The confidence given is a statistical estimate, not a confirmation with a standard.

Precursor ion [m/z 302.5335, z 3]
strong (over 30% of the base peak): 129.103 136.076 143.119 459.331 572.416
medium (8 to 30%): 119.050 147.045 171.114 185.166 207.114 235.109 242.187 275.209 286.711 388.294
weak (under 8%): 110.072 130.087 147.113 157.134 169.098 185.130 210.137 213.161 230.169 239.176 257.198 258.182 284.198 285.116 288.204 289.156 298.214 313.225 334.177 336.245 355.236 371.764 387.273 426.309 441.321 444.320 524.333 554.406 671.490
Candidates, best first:
1. YAVIALKK [very strong, 99%]
Mass error: +4.5 ppm | Measured neutral mass: 904.579 Da | Residues the ladder does not order: none
Peaks accounted for: y1-H2O 129.103; y1-NH3 130.087; Y immonium 136.076; int AV-CO 143.119; y1 147.113; int IA-CO 157.134; int AV 171.114; int IA 185.130; int VI-CO 185.166; a2 207.114; int VI 213.161; y4++ 230.169; b2 235.109; int LK 242.187; y2-H2O 257.198; y2-NH3 258.182; y2 275.209; int AVI 284.198; y5++ 286.711; int IAL 298.214; int ALK 313.225; b3 334.177; y6++ 336.245; int AVIA 355.236; y7++ 371.764; y3 388.294; int IALK 426.309; y4-H2O 441.321; y4 459.331; y5 572.416; y6 671.490

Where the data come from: Sampled organism(s): Homo sapiens. The spectra were recorded with HCD fragmentation.